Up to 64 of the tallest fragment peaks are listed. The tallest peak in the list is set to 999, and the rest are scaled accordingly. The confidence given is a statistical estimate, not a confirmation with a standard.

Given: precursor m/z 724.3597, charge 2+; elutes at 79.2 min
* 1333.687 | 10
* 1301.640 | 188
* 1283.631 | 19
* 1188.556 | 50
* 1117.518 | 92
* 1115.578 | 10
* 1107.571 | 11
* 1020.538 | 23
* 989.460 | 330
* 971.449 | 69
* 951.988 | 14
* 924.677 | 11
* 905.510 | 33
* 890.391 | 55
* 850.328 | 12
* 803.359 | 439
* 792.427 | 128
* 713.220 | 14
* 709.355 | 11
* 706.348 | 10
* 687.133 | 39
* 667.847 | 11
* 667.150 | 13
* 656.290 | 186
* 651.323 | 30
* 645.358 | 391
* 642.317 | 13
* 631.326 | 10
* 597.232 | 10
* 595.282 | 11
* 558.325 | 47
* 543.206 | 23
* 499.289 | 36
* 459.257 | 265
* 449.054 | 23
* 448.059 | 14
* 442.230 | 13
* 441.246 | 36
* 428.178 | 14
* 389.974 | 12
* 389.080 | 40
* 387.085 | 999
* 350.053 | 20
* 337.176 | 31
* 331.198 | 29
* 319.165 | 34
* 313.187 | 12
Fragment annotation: 803.359 [b8]; 645.358 [y6]; 989.460 [b10]; 459.257 [y4]; 1301.640 [b13]; 656.290 [b7]; 792.427 [y7]; 1117.518 [b11]; 971.449 [b10-H2O]; 890.391 [b9]; 1188.556 [b12]; 558.325 [y5]; 441.246 [y4-H2O]; 905.510 [y8]; 331.198 [y3]; 543.206 [b6]; 1020.538 [y9]; 1283.631 [b13-H2O]; 428.178 [b5]; 442.230 [y4-NH3]; 313.187 [y3-H2O]; 1107.571 [y10]
Best candidate: ADPGSDLFSVQALQ (prob. 99%)
Protein match: Spectrin alpha chain, erythrocytic 1 (SPTA1, P02549) | Position in protein: 1209-1222 | Protein's organism: Homo sapiens | Residues whose order the peaks leave open: A1-G4

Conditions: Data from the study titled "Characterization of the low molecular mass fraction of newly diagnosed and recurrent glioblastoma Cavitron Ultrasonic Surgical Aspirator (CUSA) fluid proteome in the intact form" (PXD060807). Source organism: Homo sapiens. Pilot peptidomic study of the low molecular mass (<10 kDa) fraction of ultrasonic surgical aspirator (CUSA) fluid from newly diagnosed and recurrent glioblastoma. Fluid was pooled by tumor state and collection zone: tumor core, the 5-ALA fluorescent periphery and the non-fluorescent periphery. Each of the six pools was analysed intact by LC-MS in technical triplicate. Experimental condition: material: CUSA fluid from 5-ALA negative periphery; clinical group: newly diagnosed glioblastoma; extract: <10 kDa filtrate, intact peptides (FASP); pooling: pooled across patients. These peptides were analyzed without prior protease digestion. Which instrument? LTQ Orbitrap Elite.